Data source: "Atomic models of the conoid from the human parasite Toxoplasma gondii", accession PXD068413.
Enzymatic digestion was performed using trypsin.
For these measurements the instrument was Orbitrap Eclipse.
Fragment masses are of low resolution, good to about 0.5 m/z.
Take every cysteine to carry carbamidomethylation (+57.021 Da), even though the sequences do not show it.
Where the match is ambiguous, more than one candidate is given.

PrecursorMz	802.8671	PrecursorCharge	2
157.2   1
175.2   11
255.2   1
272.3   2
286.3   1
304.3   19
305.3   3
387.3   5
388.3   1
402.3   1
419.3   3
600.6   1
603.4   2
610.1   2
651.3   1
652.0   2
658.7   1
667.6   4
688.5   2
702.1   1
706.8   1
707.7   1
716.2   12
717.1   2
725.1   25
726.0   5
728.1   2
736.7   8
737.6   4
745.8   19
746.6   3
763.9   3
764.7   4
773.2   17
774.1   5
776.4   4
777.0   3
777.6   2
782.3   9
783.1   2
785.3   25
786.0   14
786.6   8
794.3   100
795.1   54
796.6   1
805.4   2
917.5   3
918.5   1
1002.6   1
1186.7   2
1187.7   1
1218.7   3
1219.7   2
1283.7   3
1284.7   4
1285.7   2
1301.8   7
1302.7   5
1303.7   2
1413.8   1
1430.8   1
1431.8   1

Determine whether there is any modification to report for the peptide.
No reportable modification.

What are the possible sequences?
  DRDSEQGEIRDER: 0.99

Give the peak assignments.
175.2 → y1
304.3 → y2
387.3 → b3
388.3 → b3 M+1
419.3 → y3
603.4 → b5
667.6 → y11^2
688.5 → y5
716.2 → b12^2
736.7 → y12-H2O^2
745.8 → y12^2
794.3 → prec-H2O^2
917.5 → b8
918.5 → b8 M+1
1186.7 → b10
1187.7 → b10 M+1
1218.7 → y10
1219.7 → y10 M+1
1283.7 → b11-H2O
1284.7 → b11-NH3
1285.7 → b11-NH3 M+1
1301.8 → b11
1302.7 → b11 M+1

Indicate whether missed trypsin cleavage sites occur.
2: after R2 and R10.

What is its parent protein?
Uncharacterized protein (TGME49_246720, A0A125YIW9), residues 138 to 150.

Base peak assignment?
Ion: prec-H2O^2. m/z: 794.3. Corresponds to the whole peptide after loss of water.

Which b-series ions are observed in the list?
b3, b5, b8, b10, b11 and b12.